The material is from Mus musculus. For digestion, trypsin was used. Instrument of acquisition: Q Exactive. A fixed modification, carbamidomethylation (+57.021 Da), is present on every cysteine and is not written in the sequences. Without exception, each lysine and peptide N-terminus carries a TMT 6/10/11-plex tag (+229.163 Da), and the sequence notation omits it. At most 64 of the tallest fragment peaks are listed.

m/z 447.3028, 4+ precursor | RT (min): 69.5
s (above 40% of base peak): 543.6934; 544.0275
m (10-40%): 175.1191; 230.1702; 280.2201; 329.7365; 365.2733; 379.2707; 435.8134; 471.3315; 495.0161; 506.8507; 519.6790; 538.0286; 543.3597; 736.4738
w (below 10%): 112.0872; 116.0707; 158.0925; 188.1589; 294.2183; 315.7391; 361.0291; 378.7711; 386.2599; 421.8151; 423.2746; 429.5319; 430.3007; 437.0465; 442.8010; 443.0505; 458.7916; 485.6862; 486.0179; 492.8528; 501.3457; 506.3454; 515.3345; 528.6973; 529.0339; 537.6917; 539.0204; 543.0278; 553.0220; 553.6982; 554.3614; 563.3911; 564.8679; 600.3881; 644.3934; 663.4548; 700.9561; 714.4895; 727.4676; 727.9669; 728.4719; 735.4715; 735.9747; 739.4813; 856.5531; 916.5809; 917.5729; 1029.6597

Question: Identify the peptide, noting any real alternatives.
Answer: KAVLAALKER
Certainty: 0.99

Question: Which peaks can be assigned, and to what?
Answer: 112.0872 = imm. R-NH3, 158.0925 = y1-NH3, 175.1191 = y1, 230.1702 = intact tag, 294.2183 = b1 2+, 329.7365 = b2 2+, 379.2707 = b3 2+, 423.2746 = y5 2+, 435.8134 = b4 2+, 442.8010 = prec-H2O 4+, 443.0505 = prec-NH3 4+, 458.7916 = y6 2+, 471.3315 = b5 2+, 495.0161 = b8 3+, 506.8507 = b6 2+, 515.3345 = y7 2+, 538.0286 = b9 3+, 563.3911 = b7 2+, 564.8679 = y8 2+, 600.3881 = y9 2+, 644.3934 = y3-NH3, 916.5809 = y6, 1029.6597 = y7